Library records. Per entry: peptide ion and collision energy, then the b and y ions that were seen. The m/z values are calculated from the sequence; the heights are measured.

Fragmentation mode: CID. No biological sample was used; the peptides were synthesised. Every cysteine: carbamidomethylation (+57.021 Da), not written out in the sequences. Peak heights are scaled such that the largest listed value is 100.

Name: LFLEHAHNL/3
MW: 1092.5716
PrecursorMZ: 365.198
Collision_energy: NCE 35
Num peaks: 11
132.10 3 y1
246.14 2 y2
261.16 10 b2
296.15 4 y5²⁺
356.19 1 b6²⁺
417.22 98 y7²⁺
424.72 17 b7²⁺
454.24 2 y4
490.75 100 y8²⁺
591.30 2 y5
720.34 1 y6

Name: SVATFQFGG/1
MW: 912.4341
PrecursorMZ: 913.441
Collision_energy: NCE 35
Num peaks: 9
359.19 5 b4
408.19 17 y4
506.26 11 b5
555.26 14 y5
634.32 33 b6
656.30 28 y6
727.34 42 y7
781.39 100 b7
838.41 33 b8

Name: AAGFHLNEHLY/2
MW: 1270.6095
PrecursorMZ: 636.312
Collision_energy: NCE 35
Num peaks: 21
295.17 8 y2
338.16 1 y5²⁺
347.17 2 b4
432.22 8 y3
463.23 7 y7²⁺
484.23 6 b5
489.23 79 b9²⁺
536.76 15 y8²⁺
545.78 100 b10²⁺
561.27 2 y4
565.27 18 y9²⁺
597.31 8 b6
600.79 6 y10²⁺
675.31 7 y5
711.36 3 b7
788.39 10 y6
840.40 10 b8
925.45 11 y7
977.46 18 b9
1090.54 3 b10
1129.54 1 y9

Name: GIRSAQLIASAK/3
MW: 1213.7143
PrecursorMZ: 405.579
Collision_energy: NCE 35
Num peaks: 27
147.11 12 y1
171.11 17 b2
188.61 2 y4²⁺
218.15 3 y2
243.15 8 b5²⁺
245.16 27 y5²⁺
301.70 22 y6²⁺
305.18 20 y3
307.17 27 b6²⁺
327.21 7 b3
363.72 88 b7²⁺
365.73 8 y7²⁺
376.22 100 y4
414.25 3 b4
420.26 40 b8²⁺
444.76 5 y9²⁺
455.78 13 b9²⁺
485.28 18 b5
489.30 88 y5
499.29 10 b10²⁺
522.81 47 y10²⁺
534.81 7 b11²⁺
579.35 22 y11²⁺
602.39 57 y6
613.34 32 b6
726.43 33 b7
730.45 2 y7

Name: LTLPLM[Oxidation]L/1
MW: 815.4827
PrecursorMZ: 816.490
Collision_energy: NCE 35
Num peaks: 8
279.14 8 y2
392.22 2 y3
425.28 6 b4
489.27 100 y4
538.36 3 b5
602.36 21 y5
685.40 15 b6
703.41 2 y6

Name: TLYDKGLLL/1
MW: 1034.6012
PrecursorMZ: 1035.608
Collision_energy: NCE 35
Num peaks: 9
378.20 1 b3
493.23 6 b4
543.39 8 y5
621.32 9 b5
658.41 6 y6
678.35 10 b6
791.43 50 b7
821.48 8 y7
904.51 100 b8

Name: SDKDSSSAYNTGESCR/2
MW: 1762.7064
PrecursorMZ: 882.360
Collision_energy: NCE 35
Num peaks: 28
331.16 5 b3
335.15 3 y2
422.18 21 y3
446.19 20 b4
471.20 1 b9²⁺
533.22 8 b5
551.22 7 y4
608.25 35 y5
620.25 7 b6
707.28 9 b7
709.29 33 y6
717.28 1 y13²⁺
778.32 16 b8
781.33 100 y14²⁺
823.34 57 y7
838.84 4 y15²⁺
941.38 20 b9
986.40 70 y8
1055.43 12 b10
1057.44 43 y9
1144.47 47 y10
1156.48 7 b11
1213.50 5 b12
1231.50 30 y11
1318.53 53 y12
1342.54 11 b13
1433.56 33 y13
1589.60 3 b15

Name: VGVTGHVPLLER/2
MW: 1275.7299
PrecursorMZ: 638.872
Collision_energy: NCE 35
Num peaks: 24
256.17 1 b3
276.15 2 b6²⁺
304.16 3 y2
357.21 4 b4
414.23 2 b5
417.25 2 y3
432.26 7 y7²⁺
460.77 7 y8²⁺
511.29 29 y9²⁺
530.33 3 y4
551.29 22 b6
551.82 7 b11²⁺
560.83 12 y10²⁺
589.34 21 y11²⁺
627.38 100 y5
650.36 37 b7
726.45 32 y6
860.50 2 b9
863.51 23 y7
920.53 25 y8
973.58 4 b10
1021.58 10 y9
1102.63 9 b11
1120.65 2 y10

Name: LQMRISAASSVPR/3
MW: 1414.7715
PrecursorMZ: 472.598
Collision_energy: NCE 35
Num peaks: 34
136.59 3 y2²⁺
175.12 14 y1
186.12 4 y3²⁺
229.64 5 y4²⁺
242.15 24 b2
272.17 22 y2
273.16 8 y5²⁺
308.67 7 y6²⁺
321.69 4 b5²⁺
344.19 8 y7²⁺
365.21 16 b6²⁺
371.24 30 y3
373.19 11 b3
387.71 24 y8²⁺
400.73 18 b7²⁺
436.24 43 b8²⁺
444.25 30 y9²⁺
458.27 63 y4
479.76 4 b9²⁺
522.30 11 y10²⁺
523.28 13 b10²⁺
529.29 4 b4
545.30 61 y5
572.81 5 b11²⁺
587.82 100 y11²⁺
616.34 25 y6
621.34 3 b12²⁺
642.38 8 b5
651.85 16 y12²⁺
687.38 11 y7
729.41 13 b6
774.41 4 y8
800.44 11 b7
871.48 7 b8

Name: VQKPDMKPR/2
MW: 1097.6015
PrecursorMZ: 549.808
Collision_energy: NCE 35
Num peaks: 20
175.12 5 y1
227.14 1 b4²⁺
228.13 24 b2
266.16 1 y4²⁺
272.17 5 y2
350.18 4 b6²⁺
356.23 8 b3
372.20 5 y6²⁺
400.27 2 y3
414.23 2 b7²⁺
436.24 36 y7²⁺
500.27 2 y8²⁺
531.31 49 y4
568.31 25 b5
646.33 7 y5
699.35 2 b6
743.39 100 y6
827.44 4 b7
871.48 38 y7
924.50 2 b8

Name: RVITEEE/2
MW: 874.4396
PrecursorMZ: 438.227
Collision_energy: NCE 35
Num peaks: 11
148.06 33 y1
256.18 2 b2
277.10 21 y2
364.70 16 b6²⁺
369.26 40 b3
406.15 8 y3
470.31 16 b4
507.19 30 y4
599.35 51 b5
620.28 3 y5
728.39 100 b6

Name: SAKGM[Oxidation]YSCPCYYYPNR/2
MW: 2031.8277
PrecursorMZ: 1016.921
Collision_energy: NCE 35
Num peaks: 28
344.19 2 b4
386.21 29 y3
491.23 4 b5
549.28 38 y4
654.29 10 b6
712.34 24 y5
741.32 6 b7
742.79 2 b12²⁺
845.33 1 y12²⁺
873.84 2 y13²⁺
875.40 12 y6
901.35 24 b8
929.87 1 b15²⁺
937.89 55 y14²⁺
973.41 8 y15²⁺
998.41 34 b9
1035.44 4 y7
1132.49 100 y8
1158.44 3 b10
1292.52 38 y9
1321.50 11 b11
1379.55 48 y10
1484.56 23 b12
1542.61 22 y11
1647.63 32 b13
1689.65 5 y12
1746.67 23 y13
1858.72 3 b15

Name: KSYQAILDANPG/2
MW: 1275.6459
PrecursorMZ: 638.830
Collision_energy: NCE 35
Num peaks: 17
287.14 5 y3
358.17 2 y4
473.20 10 y5
495.77 2 b9²⁺
507.26 3 b4
552.79 6 b10²⁺
578.29 6 b5
586.28 22 y6
601.31 11 b11²⁺
691.38 30 b6
699.37 5 y7
770.40 3 y8
804.46 25 b7
898.46 1 y9
919.49 7 b8
990.53 14 b9
1104.57 100 b10